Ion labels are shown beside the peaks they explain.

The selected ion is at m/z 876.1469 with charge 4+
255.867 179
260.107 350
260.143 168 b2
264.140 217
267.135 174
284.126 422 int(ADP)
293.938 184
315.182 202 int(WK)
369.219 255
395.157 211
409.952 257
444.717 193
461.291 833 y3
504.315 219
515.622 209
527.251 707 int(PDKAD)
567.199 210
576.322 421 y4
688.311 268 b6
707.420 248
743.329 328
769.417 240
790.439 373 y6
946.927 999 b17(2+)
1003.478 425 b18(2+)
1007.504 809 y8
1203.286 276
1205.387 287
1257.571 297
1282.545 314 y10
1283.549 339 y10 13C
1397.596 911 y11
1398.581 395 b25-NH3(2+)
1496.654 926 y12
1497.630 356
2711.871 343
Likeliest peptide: MKSEPDKADPFSFEGPEIVDC(+57.02)DGC(+57.02)TIDWKK - 90%
Chemical formula: C152H229N37O52S3 | Monoisotopic mass: 3500.5574 Da | Precursor error: +0.3 ppm | Matched intensity: 63% | From protein: Nucleosome assembly protein 1-like 4 (NAP1L4, Q99733) | Protein positions: 227-256 | Residues whose order the peaks leave open: M1-K2, S3-D6, K7-E17, C21-D22, G23-C24, T25-I26, W28-K30

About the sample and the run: Material from Homo sapiens was analysed. The sample: material: cultured colon cancer cells; method: Q Exactive LC-MS/MS. Cleavage enzyme: trypsin. Fragmented using HCD.